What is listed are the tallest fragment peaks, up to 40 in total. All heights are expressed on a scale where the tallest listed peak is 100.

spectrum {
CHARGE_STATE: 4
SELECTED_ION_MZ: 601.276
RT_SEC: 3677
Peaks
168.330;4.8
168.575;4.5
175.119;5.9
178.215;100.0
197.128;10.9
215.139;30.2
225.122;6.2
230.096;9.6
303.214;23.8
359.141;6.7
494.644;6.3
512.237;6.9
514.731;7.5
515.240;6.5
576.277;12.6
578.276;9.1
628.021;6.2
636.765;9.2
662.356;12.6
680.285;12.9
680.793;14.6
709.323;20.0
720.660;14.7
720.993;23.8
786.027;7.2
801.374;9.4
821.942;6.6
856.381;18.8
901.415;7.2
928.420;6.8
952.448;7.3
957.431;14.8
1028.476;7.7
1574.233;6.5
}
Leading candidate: ELPC[+57.0215]TSLK[+114.0429]SEDATFMC[+57.0215]DKR
Assignment confidence: very high, 99%
Also possible: none
Mods: carbamidomethylation on C4, a diglycine remnant of ubiquitin on K8 and carbamidomethylation on C16 | Molecular formula: C98H160N28O36S3 | Calculated mass: 2401.0712 Da | Intensity explained: 53% | Bonds covered: 12 of 18 | Species: Homo sapiens
Matched peaks:
ion	m/z
y1	175.119
a2	215.139
b2-H2O	225.122
y2	303.214
PC[+57.0215]T internal	359.141
y8++	514.731
y4	578.276
y10++	636.765
y11++	680.285
y11++ M+1	680.793
y5	709.323
y17+++	720.660
y17+++ M+1	720.993
b7	801.374
y6	856.381
y14++	901.415
y7	957.431
y8	1028.476

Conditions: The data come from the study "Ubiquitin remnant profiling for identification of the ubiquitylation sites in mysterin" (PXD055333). The sample was prepared from Homo sapiens. The sample: strain: HEK293T; material: cells; genotype: mysterin RING finger and RZ finger mutant (H4014N/H4509A) overexpression; extract: K-ε-GG ubiquitin remnant peptide enrichment. The protease used was trypsin. Precursors were fragmented using HCD; instrument: Orbitrap Fusion Lumos.